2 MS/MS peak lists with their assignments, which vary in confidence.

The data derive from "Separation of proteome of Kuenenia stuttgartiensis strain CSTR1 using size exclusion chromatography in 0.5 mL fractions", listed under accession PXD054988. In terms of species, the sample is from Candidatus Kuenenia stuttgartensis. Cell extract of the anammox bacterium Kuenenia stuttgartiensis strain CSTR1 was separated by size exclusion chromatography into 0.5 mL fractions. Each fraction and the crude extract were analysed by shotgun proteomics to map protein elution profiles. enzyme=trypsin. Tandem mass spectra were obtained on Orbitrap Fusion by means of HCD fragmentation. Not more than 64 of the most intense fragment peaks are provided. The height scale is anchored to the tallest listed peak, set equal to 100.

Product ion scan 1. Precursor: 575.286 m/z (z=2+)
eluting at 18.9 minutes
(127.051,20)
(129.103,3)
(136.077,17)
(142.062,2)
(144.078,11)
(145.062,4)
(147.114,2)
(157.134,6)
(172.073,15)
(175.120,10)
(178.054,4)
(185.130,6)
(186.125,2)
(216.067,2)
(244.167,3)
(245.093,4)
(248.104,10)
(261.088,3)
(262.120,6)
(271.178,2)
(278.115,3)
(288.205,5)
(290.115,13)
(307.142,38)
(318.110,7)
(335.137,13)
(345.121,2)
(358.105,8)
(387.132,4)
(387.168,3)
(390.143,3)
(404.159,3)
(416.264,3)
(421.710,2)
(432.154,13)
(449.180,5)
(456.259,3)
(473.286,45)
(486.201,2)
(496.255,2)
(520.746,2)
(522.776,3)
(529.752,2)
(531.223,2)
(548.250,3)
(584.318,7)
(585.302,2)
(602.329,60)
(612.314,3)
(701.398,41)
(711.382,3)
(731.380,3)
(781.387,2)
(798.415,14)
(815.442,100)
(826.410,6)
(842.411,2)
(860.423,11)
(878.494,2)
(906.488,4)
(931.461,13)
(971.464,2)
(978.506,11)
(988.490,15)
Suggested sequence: (+57.02)-NYNVEGQLR [leaning]
Fragment assignments: 136.077 = immonium Y, 144.078 = a1+, 172.073 = b1+, 175.120 = y1+, 271.178 = y2-NH3+, 278.115 = internal YN, 288.205 = y2+, 307.142 = a2+, 318.110 = b2-NH3+, 335.137 = b2+, 416.264 = y3+, 432.154 = b3-NH3+, 449.180 = b3+, 456.259 = y4-NH3+, 473.286 = y4+, 531.223 = b4-NH3+, 548.250 = b4+, 584.318 = y5-H2O+, 585.302 = y5-NH3+, 602.329 = y5+, 701.398 = y6+, 798.415 = y7-NH3+, 815.442 = y7+, 978.506 = y8+

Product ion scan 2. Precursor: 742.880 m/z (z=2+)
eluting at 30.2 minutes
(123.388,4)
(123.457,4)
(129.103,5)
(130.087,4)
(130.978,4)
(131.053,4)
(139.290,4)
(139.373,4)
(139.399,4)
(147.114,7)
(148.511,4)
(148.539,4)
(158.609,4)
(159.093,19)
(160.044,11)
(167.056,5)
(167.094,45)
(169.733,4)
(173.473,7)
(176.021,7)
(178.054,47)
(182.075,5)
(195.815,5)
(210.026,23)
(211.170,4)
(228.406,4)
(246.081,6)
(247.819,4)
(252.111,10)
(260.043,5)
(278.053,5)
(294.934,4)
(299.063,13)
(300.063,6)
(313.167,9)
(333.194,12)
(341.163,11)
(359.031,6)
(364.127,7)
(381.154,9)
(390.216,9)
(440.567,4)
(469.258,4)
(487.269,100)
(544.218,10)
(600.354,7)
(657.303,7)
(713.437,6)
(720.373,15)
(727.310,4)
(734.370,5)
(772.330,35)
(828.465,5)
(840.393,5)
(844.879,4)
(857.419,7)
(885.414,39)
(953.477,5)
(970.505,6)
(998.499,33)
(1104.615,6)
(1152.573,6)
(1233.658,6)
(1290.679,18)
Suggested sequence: (+57.02)-HGEYLDLLPGWK [leaning]; else H(+57.02)GEYLDLLPGWK [doubtful]
These differ only in where the modification sits.
Protein match: Hydroxylamine oxidoreductase (hao, Q1PX48)
Fragment assignments, taking the likeliest candidate: 129.103 = y1-H2O+, 130.087 = y1-NH3+, 147.114 = y1+, 159.093 = immonium W, 167.094 = a1+, 252.111 = b2+, 333.194 = y2+, 341.163 = internal PGW, 381.154 = b3+, 390.216 = y3+, 469.258 = y4-H2O+, 487.269 = y4+, 544.218 = b4+, 600.354 = y5+, 657.303 = b5+, 713.437 = y6+, 734.370 = p-NH3++, 772.330 = b6+, 828.465 = y7+, 857.419 = a7+, 885.414 = b7+, 970.505 = a8+, 998.499 = b8+, 1104.615 = y9+, 1152.573 = b10+, 1233.658 = y10+, 1290.679 = y11+